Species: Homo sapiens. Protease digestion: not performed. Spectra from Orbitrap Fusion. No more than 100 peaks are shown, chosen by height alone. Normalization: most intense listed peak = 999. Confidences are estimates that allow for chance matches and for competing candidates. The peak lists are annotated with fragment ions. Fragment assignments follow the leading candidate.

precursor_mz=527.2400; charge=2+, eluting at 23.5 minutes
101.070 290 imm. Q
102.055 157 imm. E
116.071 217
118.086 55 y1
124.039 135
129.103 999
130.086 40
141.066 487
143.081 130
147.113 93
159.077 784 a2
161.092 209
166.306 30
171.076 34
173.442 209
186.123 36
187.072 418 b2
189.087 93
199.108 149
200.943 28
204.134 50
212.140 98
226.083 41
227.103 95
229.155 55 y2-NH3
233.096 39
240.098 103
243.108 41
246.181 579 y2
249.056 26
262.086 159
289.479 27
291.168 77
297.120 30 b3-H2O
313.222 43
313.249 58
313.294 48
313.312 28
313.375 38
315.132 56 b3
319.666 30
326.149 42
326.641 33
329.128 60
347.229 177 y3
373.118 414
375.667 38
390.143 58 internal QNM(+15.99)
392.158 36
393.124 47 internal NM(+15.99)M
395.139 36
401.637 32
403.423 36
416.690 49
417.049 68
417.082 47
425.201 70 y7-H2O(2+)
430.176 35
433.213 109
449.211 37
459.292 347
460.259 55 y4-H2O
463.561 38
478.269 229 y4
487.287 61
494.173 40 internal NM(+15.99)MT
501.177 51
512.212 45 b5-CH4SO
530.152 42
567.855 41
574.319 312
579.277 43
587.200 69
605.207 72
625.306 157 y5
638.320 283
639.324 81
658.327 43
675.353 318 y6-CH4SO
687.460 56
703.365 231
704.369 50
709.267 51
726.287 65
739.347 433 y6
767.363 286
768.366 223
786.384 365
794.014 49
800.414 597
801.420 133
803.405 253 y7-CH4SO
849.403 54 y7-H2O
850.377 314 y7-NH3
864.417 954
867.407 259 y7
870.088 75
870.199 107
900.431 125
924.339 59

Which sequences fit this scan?
* GEQNM(+15.99)MTKV	confident, 99%
Likely co-fragmented peptide: STPESM(+15.99)LSGK/2 at m/z 526.75, with y1 147.113, b2 189.087, y2 204.134, y3 291.168, y6 638.320, y7 767.363, y8 864.417